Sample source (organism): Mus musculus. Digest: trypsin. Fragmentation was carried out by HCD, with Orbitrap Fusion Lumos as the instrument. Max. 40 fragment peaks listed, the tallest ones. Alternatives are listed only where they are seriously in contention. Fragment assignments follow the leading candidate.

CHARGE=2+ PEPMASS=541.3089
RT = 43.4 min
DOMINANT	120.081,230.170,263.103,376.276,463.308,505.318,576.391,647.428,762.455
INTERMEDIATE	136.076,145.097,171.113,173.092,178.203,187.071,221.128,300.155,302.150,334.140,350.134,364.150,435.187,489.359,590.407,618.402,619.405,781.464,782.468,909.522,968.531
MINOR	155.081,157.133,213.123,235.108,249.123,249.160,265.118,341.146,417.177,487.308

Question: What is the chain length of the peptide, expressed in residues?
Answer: 8 residues.

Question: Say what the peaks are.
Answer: F immonium = 120.081, a2 = 145.097, b2-18 = 155.081, b2 = 173.092, int DA = 187.071, int TF-28 = 221.128, whole tag = 230.170, int FD-28 = 235.108, int TF = 249.123, int FD = 263.103, int DAI = 300.155, b3-18 = 302.150, int FDA = 334.140, int TFD = 364.150, y1 = 376.276, b4-18 = 417.177, b4 = 435.187, y2 = 463.308, y3 = 576.391, y4 = 647.428, y5 = 762.455, y6 = 909.522

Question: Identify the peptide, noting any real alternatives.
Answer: ATFDAISK[TMT6plex]
Assignment confidence: almost certain, 99%

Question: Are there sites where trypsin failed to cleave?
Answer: Count: 0.